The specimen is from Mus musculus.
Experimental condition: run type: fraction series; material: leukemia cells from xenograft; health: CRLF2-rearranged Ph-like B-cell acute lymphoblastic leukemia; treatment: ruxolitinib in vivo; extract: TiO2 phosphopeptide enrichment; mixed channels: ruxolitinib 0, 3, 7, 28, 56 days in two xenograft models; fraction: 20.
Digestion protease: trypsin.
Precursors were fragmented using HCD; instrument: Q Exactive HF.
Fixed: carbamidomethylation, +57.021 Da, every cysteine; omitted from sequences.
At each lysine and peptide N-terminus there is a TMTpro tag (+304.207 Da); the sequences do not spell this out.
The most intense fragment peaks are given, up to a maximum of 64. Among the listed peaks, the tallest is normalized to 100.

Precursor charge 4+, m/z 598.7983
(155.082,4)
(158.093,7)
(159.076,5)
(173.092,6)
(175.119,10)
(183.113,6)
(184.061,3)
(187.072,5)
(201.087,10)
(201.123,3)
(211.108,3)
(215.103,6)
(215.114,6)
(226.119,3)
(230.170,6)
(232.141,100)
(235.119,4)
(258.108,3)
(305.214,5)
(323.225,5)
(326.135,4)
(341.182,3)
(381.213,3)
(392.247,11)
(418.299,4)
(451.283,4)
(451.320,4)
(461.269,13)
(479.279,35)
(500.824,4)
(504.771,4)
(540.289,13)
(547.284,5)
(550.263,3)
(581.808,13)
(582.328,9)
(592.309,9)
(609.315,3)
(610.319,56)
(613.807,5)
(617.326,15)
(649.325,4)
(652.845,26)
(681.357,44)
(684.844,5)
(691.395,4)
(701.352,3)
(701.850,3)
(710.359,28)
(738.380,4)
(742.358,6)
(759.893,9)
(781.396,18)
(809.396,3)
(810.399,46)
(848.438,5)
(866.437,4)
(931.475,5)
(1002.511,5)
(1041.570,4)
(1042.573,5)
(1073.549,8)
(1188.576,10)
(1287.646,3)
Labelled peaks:
y1+	175.119
y2+	232.141
y5+	547.284
y7+	781.396
y9++	504.771
y10++	540.289
y11++	613.807
y12++	649.325
y13++	684.844
y14++	742.358
b1+	392.247
b2+	479.279
b3+	610.319
b4+	681.357
b5+	810.399
y1-NH3+	158.093
y2-NH3+	215.114
y11-CH4SO++	581.808
y12-CH4SO++	617.326
y13-CH4SO++	652.845
y14-CH4SO++	710.359
b2-H2O+	461.269
b3-H2O+	592.309
a2+	451.283
a3+	582.328
int. DA-CO	159.076
int. AE-CO	173.092
int. SI-H2O	183.113
int. DA	187.072
int. AE	201.087
int. SI	201.123
int. VD	215.103
int. PH	235.119
int. DAA	258.108
int. PHSID	550.263
intact tag	305.214
Putative peptide: SSMAEVDAAM(+15.99)AARPHSIDGR
P(correct): 99%
Modified residues: oxidation on M10
Error: +1.9 ppm
Bonds covered: 15 of 19
Protein match: Heterogeneous nuclear ribonucleoproteins A2/B1 (Hnrnpa2b1, O88569)
Location: 70-89